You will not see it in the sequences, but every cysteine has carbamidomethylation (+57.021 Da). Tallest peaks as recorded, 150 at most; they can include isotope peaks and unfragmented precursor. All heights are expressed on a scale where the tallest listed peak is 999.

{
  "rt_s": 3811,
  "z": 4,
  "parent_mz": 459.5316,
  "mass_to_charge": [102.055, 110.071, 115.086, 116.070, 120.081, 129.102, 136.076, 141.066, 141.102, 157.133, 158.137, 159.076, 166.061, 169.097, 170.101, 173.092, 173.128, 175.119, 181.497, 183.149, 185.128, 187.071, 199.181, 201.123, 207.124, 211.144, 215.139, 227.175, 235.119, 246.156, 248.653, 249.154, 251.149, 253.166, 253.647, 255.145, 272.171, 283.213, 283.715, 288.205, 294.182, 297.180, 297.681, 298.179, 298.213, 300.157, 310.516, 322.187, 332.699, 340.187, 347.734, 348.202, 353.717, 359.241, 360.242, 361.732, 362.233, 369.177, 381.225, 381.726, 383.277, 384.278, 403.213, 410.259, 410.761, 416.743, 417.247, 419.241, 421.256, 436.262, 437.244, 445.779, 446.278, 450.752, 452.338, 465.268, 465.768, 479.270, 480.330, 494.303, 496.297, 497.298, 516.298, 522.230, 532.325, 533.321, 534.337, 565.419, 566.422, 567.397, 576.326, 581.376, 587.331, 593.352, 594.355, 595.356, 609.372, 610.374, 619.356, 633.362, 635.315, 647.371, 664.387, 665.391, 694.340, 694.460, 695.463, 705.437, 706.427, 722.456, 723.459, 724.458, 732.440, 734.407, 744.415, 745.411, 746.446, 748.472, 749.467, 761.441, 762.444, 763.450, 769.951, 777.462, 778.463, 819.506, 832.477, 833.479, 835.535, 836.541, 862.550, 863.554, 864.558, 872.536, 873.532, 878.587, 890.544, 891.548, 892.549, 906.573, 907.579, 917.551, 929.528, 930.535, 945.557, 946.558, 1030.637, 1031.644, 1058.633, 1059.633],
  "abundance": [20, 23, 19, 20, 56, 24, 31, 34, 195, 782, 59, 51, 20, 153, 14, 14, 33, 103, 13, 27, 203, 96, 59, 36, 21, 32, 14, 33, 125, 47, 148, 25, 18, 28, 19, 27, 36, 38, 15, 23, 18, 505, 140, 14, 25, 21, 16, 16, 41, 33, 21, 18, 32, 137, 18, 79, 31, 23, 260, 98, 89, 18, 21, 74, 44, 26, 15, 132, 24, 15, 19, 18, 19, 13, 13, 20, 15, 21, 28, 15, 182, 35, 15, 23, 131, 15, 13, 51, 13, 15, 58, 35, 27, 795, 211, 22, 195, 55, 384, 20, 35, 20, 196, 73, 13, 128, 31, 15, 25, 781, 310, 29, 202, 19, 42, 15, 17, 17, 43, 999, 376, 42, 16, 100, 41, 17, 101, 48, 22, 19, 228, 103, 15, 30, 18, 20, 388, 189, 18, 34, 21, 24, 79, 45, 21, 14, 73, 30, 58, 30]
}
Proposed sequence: AILLRPLEPAPAPHLAR (99%)
Monoisotopic mass: 1834.0941 Da | Error: +1.7 ppm | Matched intensity: 58% | Cleavages seen: 12 of 16 | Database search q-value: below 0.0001 | Residues the ladder does not order: A1-I2, L4-R5, P6-E8
Fragment annotation:
| m/z | ion |
|---|---|
| 175.119 | y1+ |
| 246.156 | y2+ |
| 359.241 | y3+ |
| 496.297 | y4+ |
| 248.653 | y4++ |
| 593.352 | y5+ |
| 297.180 | y5++ |
| 664.387 | y6+ |
| 332.699 | y6++ |
| 761.441 | y7+ |
| 381.225 | y7++ |
| 832.477 | y8+ |
| 416.743 | y8++ |
| 929.528 | y9+ |
| 465.268 | y9++ |
| 310.516 | y9+++ |
| 185.128 | b2+ |
| 298.213 | b3+ |
| 567.397 | b5+ |
| 906.573 | b8+ |
| 479.270 | y4-NH3+ |
| 576.326 | y5-NH3+ |
| 744.415 | y7-NH3+ |
| 157.133 | a2+ |
| 878.587 | a8+ |
| 141.102 | PA-CO internal |
| 169.097 | PA internal |
| 183.149 | PL-CO internal |
| 199.181 | IL-CO internal |
| 207.124 | PH-CO internal |
| 211.144 | PL internal |
| 227.175 | IL internal |
| 235.119 | PH internal |
| 251.149 | HL internal |
| 322.187 | HLA internal |
| 340.187 | PLE internal |
| 348.202 | PHL internal |
| 383.277 | LLR internal |
| 419.241 | APHL internal |
| 480.330 | LLRP internal |
| 587.331 | PAPHLA internal |
| 102.055 | imm E |
| 110.071 | imm H |
| 158.137 | a2+ isotope |
| 170.101 | PA internal isotope |
| 249.154 | y4++ isotope |
| 297.681 | y5++ isotope |
| 360.242 | y3+ isotope |
| 381.726 | y7++ isotope |
| 384.278 | LLR internal isotope |
| 417.247 | y8++ isotope |
| 465.768 | y9++ isotope |
| 497.298 | y4+ isotope |
| 594.355 | y5+ isotope |
| 595.356 | y5+ 2nd isotope |
| 665.391 | y6+ isotope |
| 745.411 | y7-NH3+ isotope |
| 762.444 | y7+ isotope |
| 763.450 | y7+ 2nd isotope |
| 833.479 | y8+ isotope |
| 907.579 | b8+ isotope |
| 930.535 | y9+ isotope |

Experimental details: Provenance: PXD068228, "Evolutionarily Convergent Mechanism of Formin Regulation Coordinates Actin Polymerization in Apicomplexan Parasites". Material from Toxoplasma gondii ME49 was analysed. Sample conditions: strain: ME49; extract: in-gel tryptic digest. Protease: trypsin. Mass spectrometer used: Orbitrap Eclipse.